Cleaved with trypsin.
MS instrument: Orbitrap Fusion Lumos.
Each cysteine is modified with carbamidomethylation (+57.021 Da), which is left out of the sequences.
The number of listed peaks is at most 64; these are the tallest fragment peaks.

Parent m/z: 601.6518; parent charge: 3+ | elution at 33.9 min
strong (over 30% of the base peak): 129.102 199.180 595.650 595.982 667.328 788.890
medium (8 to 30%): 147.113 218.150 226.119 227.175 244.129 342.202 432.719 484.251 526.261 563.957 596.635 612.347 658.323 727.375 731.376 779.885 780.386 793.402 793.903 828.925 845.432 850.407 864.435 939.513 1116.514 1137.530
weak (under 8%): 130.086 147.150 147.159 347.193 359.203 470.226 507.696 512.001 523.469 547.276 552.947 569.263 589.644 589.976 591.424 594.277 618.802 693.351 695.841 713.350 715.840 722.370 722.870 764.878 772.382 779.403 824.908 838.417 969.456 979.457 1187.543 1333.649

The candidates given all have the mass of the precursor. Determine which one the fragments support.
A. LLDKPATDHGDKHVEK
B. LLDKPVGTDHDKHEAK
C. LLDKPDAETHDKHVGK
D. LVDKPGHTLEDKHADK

LLDKPVGTDHDKHEAK (B). b and y ions with a match: 10 for A, 22 for B, 10 for C and 4 for D.

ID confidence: confident
Labelled peaks:
129.102,y1-H2O
130.086,y1-NH3
147.113,y1
199.180,a2
218.150,y2
227.175,b2
244.129,DK internal
342.202,b3
347.193,y3
432.719,y7^2
470.226,PVGTD internal
484.251,y4
526.261,y14^3
563.957,y15^3
569.263,y10^2
595.650,prec-H2O^3
595.982,prec-NH3^3
612.347,y5
618.802,y11^2
658.323,y12-H2O^2
667.328,y12^2
722.370,y13-H2O^2
722.870,y13-H2O^2+i
727.375,y6
731.376,y13^2
779.885,y14-H2O^2
780.386,y14-H2O^2+i
788.890,y14^2
793.402,b14^2
793.903,b14^2+i
828.925,b15^2
845.432,y15^2
864.435,y7
939.513,b9
979.457,y8
1137.530,y10
1333.649,y12